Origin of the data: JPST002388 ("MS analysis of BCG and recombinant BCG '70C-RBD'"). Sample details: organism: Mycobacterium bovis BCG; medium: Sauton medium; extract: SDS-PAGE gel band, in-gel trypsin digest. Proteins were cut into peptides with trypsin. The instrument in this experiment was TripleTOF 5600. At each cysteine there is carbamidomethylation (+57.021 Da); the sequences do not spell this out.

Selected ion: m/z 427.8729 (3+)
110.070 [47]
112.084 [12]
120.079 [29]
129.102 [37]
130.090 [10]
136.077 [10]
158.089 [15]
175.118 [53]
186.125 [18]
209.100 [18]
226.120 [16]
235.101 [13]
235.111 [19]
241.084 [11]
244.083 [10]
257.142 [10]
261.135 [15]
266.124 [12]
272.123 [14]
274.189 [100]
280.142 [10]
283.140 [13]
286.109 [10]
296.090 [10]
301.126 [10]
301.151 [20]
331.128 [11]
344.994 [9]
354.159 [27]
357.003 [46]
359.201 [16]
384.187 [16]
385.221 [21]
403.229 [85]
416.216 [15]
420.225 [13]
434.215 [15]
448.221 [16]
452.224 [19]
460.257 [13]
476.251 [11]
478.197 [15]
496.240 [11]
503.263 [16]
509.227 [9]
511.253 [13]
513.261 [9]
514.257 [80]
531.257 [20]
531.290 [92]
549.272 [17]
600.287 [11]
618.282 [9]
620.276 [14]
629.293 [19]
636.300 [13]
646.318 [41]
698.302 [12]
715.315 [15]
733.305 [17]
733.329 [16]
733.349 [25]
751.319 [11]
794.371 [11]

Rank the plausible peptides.
GKDFTSDQEVR - 0.99

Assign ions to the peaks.
175.12 [y(1)+]; 274.19 [y(2)+]; 403.23 [y(3)+]; 531.29 [y(4)+]; 646.32 [y(5)+]; 733.35 [y(6)+]; 186.13 [b(2)+]; 301.15 [b(3)+]; 448.22 [b(4)+]; 549.27 [b(5)+]; 636.30 [b(6)+]; 751.32 [b(7)+]; 385.22 [y(3)-H2O+]; 514.26 [y(4)-NH3+]; 257.14 [y(4)-H2O++]; 629.29 [y(5)-NH3+]; 283.14 [b(3)-H2O+]; 531.26 [b(5)-H2O+]; 618.28 [b(6)-H2O+]; 733.31 [b(7)-H2O+]; 420.23 [a(4)+]; 331.13 [internal SDQ]; 120.08 [immonium F]

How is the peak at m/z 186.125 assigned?
The ion b(2)+ accounts for m/z 186.125: the first 2 residues (GK), charge 1+.

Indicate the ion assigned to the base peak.
The signal at m/z 274.189 corresponds to y(2)+, namely the last 2 residues (VR), charge 1+.

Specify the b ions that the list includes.
b2, b3, b4, b5, b6 and b7.

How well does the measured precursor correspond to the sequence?
The computed m/z is 427.8738; the error is therefore -2.2 ppm.